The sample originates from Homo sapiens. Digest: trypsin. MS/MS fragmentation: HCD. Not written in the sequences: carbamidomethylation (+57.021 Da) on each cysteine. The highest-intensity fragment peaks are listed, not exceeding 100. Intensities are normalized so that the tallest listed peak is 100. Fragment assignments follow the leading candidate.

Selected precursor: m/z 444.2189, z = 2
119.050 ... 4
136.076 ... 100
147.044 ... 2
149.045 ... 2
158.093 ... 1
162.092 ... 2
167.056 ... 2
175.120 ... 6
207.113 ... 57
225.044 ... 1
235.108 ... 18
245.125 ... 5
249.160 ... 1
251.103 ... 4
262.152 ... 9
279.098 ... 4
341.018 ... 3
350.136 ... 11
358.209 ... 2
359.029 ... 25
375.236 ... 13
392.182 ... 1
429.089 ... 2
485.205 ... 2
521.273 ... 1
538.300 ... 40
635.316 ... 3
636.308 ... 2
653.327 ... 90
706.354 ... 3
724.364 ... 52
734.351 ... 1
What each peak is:
| m/z | ion |
|---|---|
| 136.076 | imm(Y) |
| 158.093 | y1-NH3 |
| 175.120 | y1 |
| 207.113 | a2 |
| 235.108 | b2 |
| 245.125 | y2-NH3 |
| 251.103 | int DY-CO |
| 262.152 | y2 |
| 279.098 | int DY |
| 350.136 | b3 |
| 358.209 | y3-NH3 |
| 375.236 | y3 |
| 392.182 | int DYI |
| 521.273 | y4-NH3 |
| 538.300 | y4 |
| 635.316 | y5-H2O |
| 653.327 | y5 |
| 706.354 | y6-H2O |
| 724.364 | y6 |
ID: YADYISR
Reliability: high, 99%
Mods: none
Formula: C40H58N10O13
Monoisotopic mass: 886.4185 Da
Precursor mass error: +5.4 ppm
Matched intensity: 90%
Protein's organism: Homo sapiens
Precursor neutral mass: 886.423 Da
Order not fixed by the main ion series: none